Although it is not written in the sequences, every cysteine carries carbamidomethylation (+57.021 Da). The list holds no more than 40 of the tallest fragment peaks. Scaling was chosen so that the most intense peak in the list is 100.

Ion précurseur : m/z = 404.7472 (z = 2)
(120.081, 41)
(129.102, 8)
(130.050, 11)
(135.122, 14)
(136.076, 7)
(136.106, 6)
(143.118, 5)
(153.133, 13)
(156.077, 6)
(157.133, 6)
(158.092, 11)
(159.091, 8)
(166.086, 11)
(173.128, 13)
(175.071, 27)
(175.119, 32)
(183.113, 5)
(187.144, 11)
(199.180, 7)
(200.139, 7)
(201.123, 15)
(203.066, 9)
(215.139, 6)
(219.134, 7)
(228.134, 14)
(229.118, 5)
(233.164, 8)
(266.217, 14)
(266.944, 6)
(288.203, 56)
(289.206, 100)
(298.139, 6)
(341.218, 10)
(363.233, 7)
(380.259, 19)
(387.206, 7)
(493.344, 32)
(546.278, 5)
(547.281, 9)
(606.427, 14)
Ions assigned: 493.344: y4+, 175.071: a2+, 380.259: y3+, 606.427: y5+, 135.122: y1-H2O+, 266.217: y2+, 153.133: y1+, 341.218: int(LIN), 203.066: b2+, 363.233: y3-NH3+, 136.106: y1-NH3+, 298.139: b3-H2O+
Sequences that fit: {"DSLINLK[Label:13C(6)]": "99%"}
Mods: a heavy SILAC label on K7; Formula: C29[13C]6H63N9O12; Precursor error: +0.1 ppm; Cleavages seen: 5 of 6; Protein: CDGSH iron-sulfur domain-containing protein 2 (Cisd2, Q9CQB5); Position in protein: 68-74

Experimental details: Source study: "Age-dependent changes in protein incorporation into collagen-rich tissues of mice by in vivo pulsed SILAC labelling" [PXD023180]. Species: Mus musculus. Recorded for this sample: treatment: pulsed SILAC heavy lysine diet. The digest was prepared with trypsin. The fragmentation method was HCD.